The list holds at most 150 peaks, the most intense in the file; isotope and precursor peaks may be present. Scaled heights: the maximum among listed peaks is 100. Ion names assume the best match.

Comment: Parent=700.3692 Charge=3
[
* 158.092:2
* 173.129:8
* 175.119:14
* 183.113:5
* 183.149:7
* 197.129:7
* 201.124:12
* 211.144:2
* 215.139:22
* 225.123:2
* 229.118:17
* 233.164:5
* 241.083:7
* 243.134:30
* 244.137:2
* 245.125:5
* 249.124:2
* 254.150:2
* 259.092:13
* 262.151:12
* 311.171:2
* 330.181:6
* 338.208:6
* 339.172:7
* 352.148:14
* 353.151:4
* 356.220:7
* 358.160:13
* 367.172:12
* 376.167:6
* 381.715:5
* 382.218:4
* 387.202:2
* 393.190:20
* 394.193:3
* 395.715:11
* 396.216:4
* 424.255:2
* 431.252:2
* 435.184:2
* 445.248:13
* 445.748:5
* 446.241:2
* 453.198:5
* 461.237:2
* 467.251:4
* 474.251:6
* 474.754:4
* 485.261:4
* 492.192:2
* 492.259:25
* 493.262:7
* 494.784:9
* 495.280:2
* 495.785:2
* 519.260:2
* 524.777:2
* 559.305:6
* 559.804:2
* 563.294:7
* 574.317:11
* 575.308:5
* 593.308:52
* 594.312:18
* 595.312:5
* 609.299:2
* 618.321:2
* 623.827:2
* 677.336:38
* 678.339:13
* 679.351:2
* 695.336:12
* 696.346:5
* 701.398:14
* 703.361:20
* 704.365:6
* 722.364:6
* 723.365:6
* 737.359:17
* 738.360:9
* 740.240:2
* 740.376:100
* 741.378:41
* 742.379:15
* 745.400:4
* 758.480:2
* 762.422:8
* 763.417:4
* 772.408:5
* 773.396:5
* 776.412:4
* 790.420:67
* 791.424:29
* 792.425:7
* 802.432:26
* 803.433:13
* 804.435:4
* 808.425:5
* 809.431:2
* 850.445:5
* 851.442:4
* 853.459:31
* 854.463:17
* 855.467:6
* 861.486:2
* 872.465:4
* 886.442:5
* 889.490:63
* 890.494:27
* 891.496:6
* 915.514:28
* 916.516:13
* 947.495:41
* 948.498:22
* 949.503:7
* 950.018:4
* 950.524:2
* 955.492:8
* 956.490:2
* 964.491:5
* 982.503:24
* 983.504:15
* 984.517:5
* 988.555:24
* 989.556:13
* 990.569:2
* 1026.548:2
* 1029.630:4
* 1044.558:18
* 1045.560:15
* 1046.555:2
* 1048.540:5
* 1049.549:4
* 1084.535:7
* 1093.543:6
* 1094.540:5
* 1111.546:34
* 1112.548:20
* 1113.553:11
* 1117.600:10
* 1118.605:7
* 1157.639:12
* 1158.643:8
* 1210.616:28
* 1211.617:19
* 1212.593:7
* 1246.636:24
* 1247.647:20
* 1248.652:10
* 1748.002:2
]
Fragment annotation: 175.119 -> y1 +R, 262.151 -> y2 +S, 393.190 -> y3 +M, 492.259 -> y4 +V, 593.308 -> y5 +T, 740.376 -> y6 +F, 853.459 -> y7 +I, 982.503 -> y8 +E, 1111.546 -> y9 +E, 1210.616 -> y10 +V, 367.172 -> b4, 563.294 -> b6 +PV, 677.336 -> b7 +N, 339.172 -> b7++, 790.420 -> b8 +I, 395.715 -> b8++, 889.490 -> b9 +V, 445.248 -> b9++, 988.555 -> b10 +V, 494.784 -> b10++, 1117.600 -> b11 +E, 559.305 -> b11++, 1246.636 -> b12 +E, 623.827 -> b12++, 158.092 -> y1-NH3, 245.125 -> y2-NH3, 376.167 -> y3-NH3, 474.251 -> y4-H2O, 722.364 -> y6-H2O, 964.491 -> y8-H2O, 1093.543 -> y9-H2O, 772.408 -> b8-H2O, 773.396 -> b8-NH3, 387.202 -> b8-NH3++, 872.465 -> b9-NH3, 762.422 -> a8, 173.129 -> internal-TV-CO, 183.113 -> internal-TV-H2O, 197.129 -> internal-PV, 201.124 -> internal-TV, 215.139 -> internal-EI-CO, 225.123 -> internal-EI-H2O, 229.118 -> internal-VE, 241.083 -> internal-EE-H2O, 243.134 -> internal-EI, 249.124 -> internal-FT, 259.092 -> internal-EE, 311.171 -> internal-PVN, 358.160 -> internal-VEE, 424.255 -> internal-PVNI, 244.137 -> internal-EI isotope, 394.193 -> y3 isotope, 396.216 -> b8++ isotope, 445.748 -> b9++ isotope, 493.262 -> y4 isotope, 559.804 -> b11++ isotope, 594.312 -> y5 isotope, 595.312 -> y5 2nd isotope, 678.339 -> b7 isotope, 741.378 -> y6 isotope, 742.379 -> y6 2nd isotope, 791.424 -> b8 isotope, 792.425 -> b8 2nd isotope, 854.463 -> y7 isotope, 855.467 -> y7 2nd isotope, 890.494 -> b9 isotope, 891.496 -> b9 2nd isotope, 983.504 -> y8 isotope, 989.556 -> b10 isotope, 1094.540 -> y9-H2O isotope, 1112.548 -> y9 isotope, 1113.553 -> y9 2nd isotope, 1118.605 -> b11 isotope, 1211.617 -> y10 isotope, 1247.647 -> b12 isotope, 1248.652 -> b12 2nd isotope
Sequence: GTAHPVNIVVEEIFTVMSR
Confidence in the match: very strong, 99%
PTMs: none
Bonds covered: 14 of 18
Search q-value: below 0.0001
Source protein: Phenylalanine--tRNA ligase alpha subunit (pheS, Q6MMJ2)
Organism: Bdellovibrio bacteriovorus
Measured neutral mass: 2098.086 Da
Residues whose order the peaks leave open: G1-H4, P5-V6
Further peaks fit a co-eluting peptide: QINYVGAGTIEFIFDNATK (3+), giving 519.260 -> b4, 618.321 -> b5, 695.336 -> y6, 808.425 -> y7, 955.492 -> y8, 1084.535 -> y9

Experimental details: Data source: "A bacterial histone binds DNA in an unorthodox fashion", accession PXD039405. Experimental condition: organism: Bdellovibrio bacteriovorus; material: cells; extract: whole cell extract; method: Q Exactive, HCD, 120 min gradient. Proteolysis: trypsin. Ion dissociation was performed by HCD.